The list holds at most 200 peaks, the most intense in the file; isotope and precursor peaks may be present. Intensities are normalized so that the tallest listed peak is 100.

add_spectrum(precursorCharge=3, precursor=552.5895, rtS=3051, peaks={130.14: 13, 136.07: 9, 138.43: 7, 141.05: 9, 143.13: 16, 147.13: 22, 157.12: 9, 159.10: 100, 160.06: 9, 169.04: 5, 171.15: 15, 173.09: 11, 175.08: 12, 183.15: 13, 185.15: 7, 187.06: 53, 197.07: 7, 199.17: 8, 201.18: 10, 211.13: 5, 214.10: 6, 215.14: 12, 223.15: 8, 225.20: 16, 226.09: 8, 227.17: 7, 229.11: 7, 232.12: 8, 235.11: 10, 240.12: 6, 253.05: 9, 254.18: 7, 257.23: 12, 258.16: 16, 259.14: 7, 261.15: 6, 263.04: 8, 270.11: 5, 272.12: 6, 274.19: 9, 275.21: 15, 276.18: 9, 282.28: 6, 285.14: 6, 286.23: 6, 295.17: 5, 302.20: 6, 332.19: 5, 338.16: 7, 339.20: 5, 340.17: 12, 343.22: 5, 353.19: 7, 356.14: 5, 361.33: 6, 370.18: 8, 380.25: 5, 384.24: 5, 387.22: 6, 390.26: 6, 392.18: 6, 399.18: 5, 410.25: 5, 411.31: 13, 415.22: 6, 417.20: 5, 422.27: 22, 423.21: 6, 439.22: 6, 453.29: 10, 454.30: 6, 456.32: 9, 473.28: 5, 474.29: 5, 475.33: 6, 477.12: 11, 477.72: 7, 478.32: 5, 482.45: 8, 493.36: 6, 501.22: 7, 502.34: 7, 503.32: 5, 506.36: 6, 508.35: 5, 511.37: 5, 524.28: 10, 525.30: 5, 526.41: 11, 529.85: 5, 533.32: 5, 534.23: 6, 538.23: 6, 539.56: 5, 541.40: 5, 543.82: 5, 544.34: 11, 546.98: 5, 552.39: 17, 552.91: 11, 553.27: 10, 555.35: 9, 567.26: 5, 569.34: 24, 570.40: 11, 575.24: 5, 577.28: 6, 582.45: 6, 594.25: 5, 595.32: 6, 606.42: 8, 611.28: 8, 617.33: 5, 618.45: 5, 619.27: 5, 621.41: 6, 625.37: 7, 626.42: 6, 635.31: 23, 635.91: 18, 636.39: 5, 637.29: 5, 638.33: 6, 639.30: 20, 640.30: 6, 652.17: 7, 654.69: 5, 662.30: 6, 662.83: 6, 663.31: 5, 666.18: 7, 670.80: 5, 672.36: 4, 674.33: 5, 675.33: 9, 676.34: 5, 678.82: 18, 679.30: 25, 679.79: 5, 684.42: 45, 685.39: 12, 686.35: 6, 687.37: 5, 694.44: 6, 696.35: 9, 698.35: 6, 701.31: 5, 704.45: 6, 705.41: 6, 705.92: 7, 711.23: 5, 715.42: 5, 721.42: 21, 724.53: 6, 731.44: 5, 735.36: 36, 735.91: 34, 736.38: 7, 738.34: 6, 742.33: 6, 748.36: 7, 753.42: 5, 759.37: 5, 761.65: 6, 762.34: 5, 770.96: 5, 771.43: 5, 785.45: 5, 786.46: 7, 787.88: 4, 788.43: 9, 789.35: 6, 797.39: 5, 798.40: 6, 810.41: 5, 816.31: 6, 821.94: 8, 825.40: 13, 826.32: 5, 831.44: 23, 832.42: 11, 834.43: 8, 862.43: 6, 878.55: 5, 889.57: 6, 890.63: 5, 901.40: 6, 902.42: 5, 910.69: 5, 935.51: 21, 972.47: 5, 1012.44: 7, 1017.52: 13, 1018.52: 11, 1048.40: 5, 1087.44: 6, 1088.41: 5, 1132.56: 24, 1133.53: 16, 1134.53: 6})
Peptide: DALSHDWFDFFQK 0.99
PTMs: none | Molecular formula: C79H102N18O22 | Precursor error: +3.1 ppm | Share of listed intensity explained: 33% | Backbone bonds with an ion: 11 of 12 | From protein: Peptidase C26 (Nmar_0661, A9A3C8) | Protein's organism: Nitrosopumilus maritimus | Neutral mass: 1654.747 Da | Order not shown by the fragments: D1-A2
What each peak is: 159.10 [immonium W], 187.06 [b2], 684.42 [y5], 735.36 [y11²⁺], 679.30 [y10²⁺], 569.34 [y4], 1132.56 [y8], 831.44 [y6], 635.31 [y9²⁺], 147.13 [y1], 422.27 [y3], 639.30 [b6], 1133.53 [y8 iso1], 258.16 [y2-NH3], 275.21 [y2], 825.40 [b7], 130.14 [y1-NH3], 1017.52 [y7], 685.39 [y5 iso1], 257.23 [y2-H2O], 832.42 [y6 iso1], 544.34 [b9²⁺], 570.40 [y4 iso1], 524.28 [b5], 640.30 [b6 iso1], 387.22 [b4], 1087.44 [b9], 423.21 [y3 iso1], 1088.41 [b9 iso1], 826.32 [b7 iso1], 972.47 [b8]

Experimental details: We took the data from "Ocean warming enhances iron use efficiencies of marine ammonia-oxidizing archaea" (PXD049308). Species: Nitrosopumilus maritimus SCM1. Sample conditions: strain: SCM1; material: whole cells; medium: trace metal clean medium with 1 mM ammonia. The peptides result from digestion with trypsin. The mass spectrometer was Orbitrap Fusion. The fragment scans are low resolution (about ±0.5 m/z).